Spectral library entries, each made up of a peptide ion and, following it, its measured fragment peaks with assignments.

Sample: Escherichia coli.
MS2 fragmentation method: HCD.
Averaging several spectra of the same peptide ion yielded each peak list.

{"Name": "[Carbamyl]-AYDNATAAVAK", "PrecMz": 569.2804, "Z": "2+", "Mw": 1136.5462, "mz_values": [115.050, 120.081, 129.102, 130.086, 136.076, 147.113, 175.119, 207.113, 215.138, 218.150, 233.092, 233.165, 235.107, 244.129, 251.102, 261.159, 278.113, 279.097, 317.218, 350.135, 388.255, 393.141, 459.292, 504.252, 527.209, 544.236, 560.341, 578.220, 631.377, 715.331, 728.398, 745.420, 779.323, 814.394, 843.421, 860.448, 878.390, 896.403, 1006.492, 1023.509], "intensity_values": [13, 17, 9, 4, 100, 9, 4, 28, 6, 18, 7, 17, 7, 4, 5, 10, 5, 11, 10, 6, 10, 7, 11, 3, 5, 4, 19, 4, 12, 5, 4, 16, 6, 8, 9, 24, 8, 4, 3, 6], "ion": ["b1", "", "y1-H2O", "y1-NH3", "imm Y", "y1", "", "", "", "y2", "", "", "", "ATA internal", "YD-CO internal", "", "b2", "YD internal", "y3", "", "y4", "b3", "y5", "", "", "", "y6", "b5", "y7", "", "y8-NH3", "y8", "", "", "y9-NH3", "y9", "", "", "y10-NH3", "y10"]}
P(correct): 99%